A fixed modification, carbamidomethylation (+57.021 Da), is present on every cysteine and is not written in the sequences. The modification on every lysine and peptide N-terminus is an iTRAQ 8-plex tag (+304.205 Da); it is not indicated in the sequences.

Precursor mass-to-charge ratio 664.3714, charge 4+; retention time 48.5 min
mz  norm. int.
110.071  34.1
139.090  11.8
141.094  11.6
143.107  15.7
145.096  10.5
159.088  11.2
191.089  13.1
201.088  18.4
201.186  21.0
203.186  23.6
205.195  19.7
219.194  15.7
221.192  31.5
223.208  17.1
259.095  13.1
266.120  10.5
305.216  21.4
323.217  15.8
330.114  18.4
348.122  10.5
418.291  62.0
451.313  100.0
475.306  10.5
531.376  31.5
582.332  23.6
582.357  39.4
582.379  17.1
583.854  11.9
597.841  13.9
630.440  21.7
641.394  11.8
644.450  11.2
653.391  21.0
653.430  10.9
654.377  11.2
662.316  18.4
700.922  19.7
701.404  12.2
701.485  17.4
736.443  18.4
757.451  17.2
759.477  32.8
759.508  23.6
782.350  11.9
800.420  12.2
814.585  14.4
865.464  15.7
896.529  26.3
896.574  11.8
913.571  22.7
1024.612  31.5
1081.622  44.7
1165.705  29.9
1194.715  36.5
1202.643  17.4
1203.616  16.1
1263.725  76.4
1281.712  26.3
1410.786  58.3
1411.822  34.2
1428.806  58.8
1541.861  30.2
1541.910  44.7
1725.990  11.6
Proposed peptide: LLVEHQGISFLLAEM[Oxidation]AMK (99%)
Modifications: oxidation on M15 | Formula: C106[13C]14H200N28[15N]2O32S2 | Mass error: -8.7 ppm | Intensity explained: 52% | Cleavages seen: 16 of 17 | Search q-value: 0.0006 | Order not fixed by the main ion series: L12-A13
Interpreted peaks:
110.071 → immonium H
348.122 → internal-AEM[Oxidation]
418.291 → b1
451.313 → y1
531.376 → b2
582.357 → y2
630.440 → b3
653.391 → y3
759.477 → b4
800.420 → y4
865.464 → y5-CH4SO
896.529 → b5
1024.612 → b6
1081.622 → b7
1194.715 → b8
1263.725 → b9-H2O
1281.712 → b9
1410.786 → b10-H2O
1428.806 → b10
1541.910 → b11
1725.990 → b13

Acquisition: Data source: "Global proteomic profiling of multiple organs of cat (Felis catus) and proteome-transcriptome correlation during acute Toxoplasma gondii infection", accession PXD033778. Material from Felis catus was analysed. The sample: time: 7 days post-infection. enzyme=trypsin. The data come from TripleTOF 5600.